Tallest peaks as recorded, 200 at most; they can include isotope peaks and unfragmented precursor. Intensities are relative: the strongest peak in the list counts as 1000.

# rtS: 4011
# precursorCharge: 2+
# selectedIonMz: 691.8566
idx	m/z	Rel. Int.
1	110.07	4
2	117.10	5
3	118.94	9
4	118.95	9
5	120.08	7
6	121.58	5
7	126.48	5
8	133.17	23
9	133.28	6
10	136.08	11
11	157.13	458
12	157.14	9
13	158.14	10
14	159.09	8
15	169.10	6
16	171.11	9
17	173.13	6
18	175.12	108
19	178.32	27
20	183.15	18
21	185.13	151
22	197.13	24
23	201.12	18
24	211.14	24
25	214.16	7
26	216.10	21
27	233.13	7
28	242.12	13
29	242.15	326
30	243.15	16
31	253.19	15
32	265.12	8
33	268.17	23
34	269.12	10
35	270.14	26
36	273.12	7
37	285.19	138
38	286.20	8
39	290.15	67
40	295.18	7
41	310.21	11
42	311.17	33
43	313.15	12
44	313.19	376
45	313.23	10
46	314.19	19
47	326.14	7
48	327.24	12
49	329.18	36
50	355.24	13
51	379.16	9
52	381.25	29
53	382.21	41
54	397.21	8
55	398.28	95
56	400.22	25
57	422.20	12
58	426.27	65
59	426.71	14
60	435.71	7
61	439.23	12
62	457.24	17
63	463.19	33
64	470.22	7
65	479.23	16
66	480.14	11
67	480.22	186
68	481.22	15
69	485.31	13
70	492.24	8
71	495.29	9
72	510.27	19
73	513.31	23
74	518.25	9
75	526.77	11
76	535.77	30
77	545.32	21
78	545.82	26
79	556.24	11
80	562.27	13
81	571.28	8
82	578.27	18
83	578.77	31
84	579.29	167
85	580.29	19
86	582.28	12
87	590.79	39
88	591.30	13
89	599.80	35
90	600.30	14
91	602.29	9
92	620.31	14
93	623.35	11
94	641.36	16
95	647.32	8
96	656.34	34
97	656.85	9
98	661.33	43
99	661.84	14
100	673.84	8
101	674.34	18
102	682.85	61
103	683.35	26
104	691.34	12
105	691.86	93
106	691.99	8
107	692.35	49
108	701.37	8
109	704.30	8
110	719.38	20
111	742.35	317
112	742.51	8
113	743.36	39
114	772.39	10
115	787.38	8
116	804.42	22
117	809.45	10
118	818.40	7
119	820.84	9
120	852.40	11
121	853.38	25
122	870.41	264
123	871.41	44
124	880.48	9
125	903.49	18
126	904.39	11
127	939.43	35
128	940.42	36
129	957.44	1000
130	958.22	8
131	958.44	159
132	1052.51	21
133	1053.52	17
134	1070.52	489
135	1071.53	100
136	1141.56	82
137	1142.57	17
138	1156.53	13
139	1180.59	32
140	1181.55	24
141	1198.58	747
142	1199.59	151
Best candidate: AIGALSQYVW(+3.99)DR
Probability: 0.90
Mods: oxidation to kynurenine on W10 | Formula: C62H95N17O19 | Precursor error: -0.3 ppm | Matched intensity: 87% | Cleavages seen: 11 of 11 | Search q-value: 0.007 | Measured neutral mass: 1381.699 Da | Order taken from the database: none
Fragment assignments: Imm-Y (136.08), a2 (157.13), a2 iso1 (158.14), Imm-W (159.09), IG internal (171.11), LS-CO internal (173.13), y1 (175.12), b2 (185.13), LS internal (201.12), a3 (214.16), SQ internal (216.10), b3 (242.15), b3 iso1 (243.15), y2-NH3 (273.12), a4 (285.19), a4 iso1 (286.20), y2 (290.15), b4-H2O (295.18), LSQ-H2O internal (311.17), b4 (313.19), b4 iso1 (314.19), LSQ internal (329.18), IGAL internal (355.24), SQY internal (379.16), a5 (398.28), ALSQ internal (400.22), b5 (426.27), y6-H2O 2+ (426.71), y6 2+ (435.71), y3-NH3 (463.19), y7-H2O 2+ (470.22), y7 2+ (479.23), y3 (480.22), y3 iso1 (481.22), a6 (485.31), LSQY internal (492.24), b6-H2O (495.29), b6 (513.31), y8-H2O 2+ (526.77), y8 2+ (535.77), y4 (579.29), y4 iso1 (580.29), y10-H2O 2+ (590.79), y10-H2O 2+ iso1 (591.30), y10 2+ (599.80), y10 2+ iso1 (600.30), b7-H2O (623.35), b7 (641.36), y11 2+ (656.34), y11 2+ iso1 (656.85), precursor-H2O 2+ (682.85), precursor-NH3 2+ (683.35), precursor 2+ (691.86), y5 (742.35), y5 iso1 (743.36), b8 (804.42), y6-H2O (852.40), y6-NH3 (853.38), y6 (870.41), y6 iso1 (871.41), b9 (903.49), y7-H2O (939.43), y7-NH3 (940.42), y7 (957.44), y7 iso1 (958.44), y8-H2O (1052.51), y8-H2O iso1 (1053.52), y8 (1070.52), y8 iso1 (1071.53), y9 (1141.56), y9 iso1 (1142.57), y10-NH3 (1181.55), y10 (1198.58), y10 iso1 (1199.59)

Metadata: Species in the dataset: Yarrowia lipolytica and Rhodotorula toruloides. The sample was digested using trypsin. Method used for fragmentation: HCD.